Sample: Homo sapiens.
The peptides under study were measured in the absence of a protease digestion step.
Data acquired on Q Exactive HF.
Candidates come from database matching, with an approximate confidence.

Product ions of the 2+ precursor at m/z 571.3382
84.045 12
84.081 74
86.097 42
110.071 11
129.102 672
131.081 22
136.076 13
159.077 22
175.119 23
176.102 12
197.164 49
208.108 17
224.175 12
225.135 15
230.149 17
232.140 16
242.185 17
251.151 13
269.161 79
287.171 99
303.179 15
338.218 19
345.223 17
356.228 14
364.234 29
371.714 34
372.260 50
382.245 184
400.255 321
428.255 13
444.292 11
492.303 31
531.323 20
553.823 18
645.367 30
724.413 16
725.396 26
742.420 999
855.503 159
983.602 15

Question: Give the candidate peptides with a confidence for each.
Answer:
1. GTKLPNSVLGR (99%)

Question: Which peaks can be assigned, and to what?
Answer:
175.119: y1
232.140: y2
345.223: y3
444.292: y4
531.323: y5
645.367: y6
742.420: y7
371.714: y7^2
855.503: y8
428.255: y8^2
983.602: y9
492.303: y9^2
159.077: b2
287.171: b3
400.255: b4
724.413: y7-H2O
725.396: y7-NH3
269.161: b3-H2O
382.245: b4-H2O
131.081: a2
372.260: a4
230.149: int TK
242.185: int KL
84.081: imm(K-NH3)
86.097: imm(L/I)

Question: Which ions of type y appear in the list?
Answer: y1, y2, y3, y4, y5, y6, y7, y8 and y9.